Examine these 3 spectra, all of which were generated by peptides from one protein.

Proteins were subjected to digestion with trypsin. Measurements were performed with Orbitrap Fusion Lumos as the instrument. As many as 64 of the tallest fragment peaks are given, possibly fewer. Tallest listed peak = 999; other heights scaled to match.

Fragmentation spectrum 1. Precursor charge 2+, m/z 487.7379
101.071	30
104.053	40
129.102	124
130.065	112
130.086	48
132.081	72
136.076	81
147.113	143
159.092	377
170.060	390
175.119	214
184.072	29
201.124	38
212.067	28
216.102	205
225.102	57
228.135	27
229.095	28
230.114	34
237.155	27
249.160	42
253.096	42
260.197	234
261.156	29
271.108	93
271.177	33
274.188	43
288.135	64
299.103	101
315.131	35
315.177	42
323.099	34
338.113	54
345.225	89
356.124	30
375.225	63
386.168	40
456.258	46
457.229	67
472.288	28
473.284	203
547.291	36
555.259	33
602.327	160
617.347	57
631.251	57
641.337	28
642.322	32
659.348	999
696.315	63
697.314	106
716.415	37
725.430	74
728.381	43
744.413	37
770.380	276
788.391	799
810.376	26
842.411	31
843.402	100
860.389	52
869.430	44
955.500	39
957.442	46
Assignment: WEGEQAVR [0.99]
Identified fragments: y6 (659.348), y7 (788.391), imm(W) (159.092), y7-H2O (770.380), y1 (175.119), y4 (473.284), y5 (602.327), y3 (345.225), a2 (288.135), y4-NH3 (456.258), y2 (274.188), GEQA internal (386.168), GEQ internal (315.131), y6-NH3 (642.322), imm(Q) (101.071), y6-H2O (641.337)

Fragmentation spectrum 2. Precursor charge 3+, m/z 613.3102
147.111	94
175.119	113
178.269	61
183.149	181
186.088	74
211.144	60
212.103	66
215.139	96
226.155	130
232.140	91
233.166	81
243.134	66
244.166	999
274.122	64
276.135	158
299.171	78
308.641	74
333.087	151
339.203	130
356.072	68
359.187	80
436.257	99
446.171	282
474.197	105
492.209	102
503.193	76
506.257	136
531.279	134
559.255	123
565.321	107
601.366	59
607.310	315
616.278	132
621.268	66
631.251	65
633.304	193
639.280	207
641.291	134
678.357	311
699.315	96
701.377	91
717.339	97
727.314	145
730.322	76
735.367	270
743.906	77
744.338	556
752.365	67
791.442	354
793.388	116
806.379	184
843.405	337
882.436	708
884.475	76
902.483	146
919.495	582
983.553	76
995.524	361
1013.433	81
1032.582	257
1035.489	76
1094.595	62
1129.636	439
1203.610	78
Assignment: LC[Carbamidomethyl]GDLGQVLFQTFDPK [0.99]
Identified fragments: y2 (244.166), y7 (882.436), b7 (744.338), y8 (995.524), b8 (843.405), y5 (607.310), b4 (446.171), y6 (735.367), FQ internal (276.135), C[Carbamidomethyl]GD internal (333.087), b7-NH3 (727.314), y4 (506.257), b6 (616.278), y2-H2O (226.155), b5 (559.255), QTFD internal (492.209), y1 (147.111), LGQ internal (299.171), GQ internal (186.088), b2 (274.122), y9 (1094.595)

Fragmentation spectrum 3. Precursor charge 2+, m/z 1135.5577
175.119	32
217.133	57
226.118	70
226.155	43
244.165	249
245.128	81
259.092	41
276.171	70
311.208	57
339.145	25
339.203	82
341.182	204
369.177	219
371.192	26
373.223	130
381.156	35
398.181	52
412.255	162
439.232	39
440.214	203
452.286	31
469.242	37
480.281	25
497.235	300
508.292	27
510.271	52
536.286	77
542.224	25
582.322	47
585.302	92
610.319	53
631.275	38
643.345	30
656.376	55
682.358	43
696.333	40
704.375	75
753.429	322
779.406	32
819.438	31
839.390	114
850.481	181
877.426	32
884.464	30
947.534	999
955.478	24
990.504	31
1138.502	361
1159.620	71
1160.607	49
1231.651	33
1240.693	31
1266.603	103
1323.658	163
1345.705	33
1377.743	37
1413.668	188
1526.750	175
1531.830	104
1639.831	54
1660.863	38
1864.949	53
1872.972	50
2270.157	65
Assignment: EEFPGAIIFKPSDIYGSEDR [0.99]
Identified fragments: y10 (1138.502), y12 (1413.668), y13 (1526.750), y7 (839.390), y11 (1266.603), y14 (1639.831), y17 (1864.949), b2 (259.092), b6 (631.275), y1 (175.119), b5-H2O (542.224)
Another precursor seems to contribute: NPWPNVDAHSGVLLQYYGLK/2 at m/z 1136.08, with b3 (398.181), y4 (480.281), y5 (643.345), y11 (1240.693)

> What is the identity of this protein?
NADH dehydrogenase [ubiquinone] 1 alpha subcomplex subunit 9, mitochondrial (g.19242, A0A1B6FU20, Cuerna arida).

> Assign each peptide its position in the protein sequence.
LCGDLGQVLFQTFDPK (114-129), WEGEQAVR (210-217), EEFPGAIIFKPSDIYGSEDR (218-237).

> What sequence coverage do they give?
Residue count: 44 covered of 262 total (17%).